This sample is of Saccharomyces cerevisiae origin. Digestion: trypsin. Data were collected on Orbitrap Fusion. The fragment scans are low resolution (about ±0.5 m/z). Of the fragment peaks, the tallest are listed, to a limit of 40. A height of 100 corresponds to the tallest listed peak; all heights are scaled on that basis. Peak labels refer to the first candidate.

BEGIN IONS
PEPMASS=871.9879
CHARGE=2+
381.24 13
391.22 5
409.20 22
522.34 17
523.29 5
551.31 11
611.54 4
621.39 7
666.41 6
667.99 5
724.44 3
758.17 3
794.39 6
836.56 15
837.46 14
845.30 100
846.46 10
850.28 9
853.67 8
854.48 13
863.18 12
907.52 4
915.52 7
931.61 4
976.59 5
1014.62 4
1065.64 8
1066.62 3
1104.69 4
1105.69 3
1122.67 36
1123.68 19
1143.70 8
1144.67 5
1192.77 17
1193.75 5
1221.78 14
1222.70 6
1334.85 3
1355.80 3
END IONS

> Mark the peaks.
551.31: y4, 666.41: y5, 794.39: y6, 907.52: y7, 1065.64: y9, 1122.67: y10, 1221.78: y11, 611.54: y11++, 1334.85: y12, 667.99: y12++, 724.44: y13++, 409.20: b4, 522.34: b5, 621.39: b6, 836.56: b9, 1192.77: b12, 1355.80: b13, 1104.69: y10-H2O, 391.22: b4-H2O, 931.61: b10-H2O, 381.24: a4, 863.18: precursor-H2O++, 523.29: b5 13C, 1066.62: y9 13C, 1123.68: y10 13C, 1193.75: b12 13C, 1222.70: y11 13C

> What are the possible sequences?
[Gln->pyro-Glu]-QPSILVGGTLKDYQIK (confident, 99%)

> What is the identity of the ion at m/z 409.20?
Peak at m/z 409.20, assigned b4: the first 4 residues (QPSI), charge 1+.

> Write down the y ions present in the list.
y4, y5, y6, y7, y9, y10, y11, y12 and y13.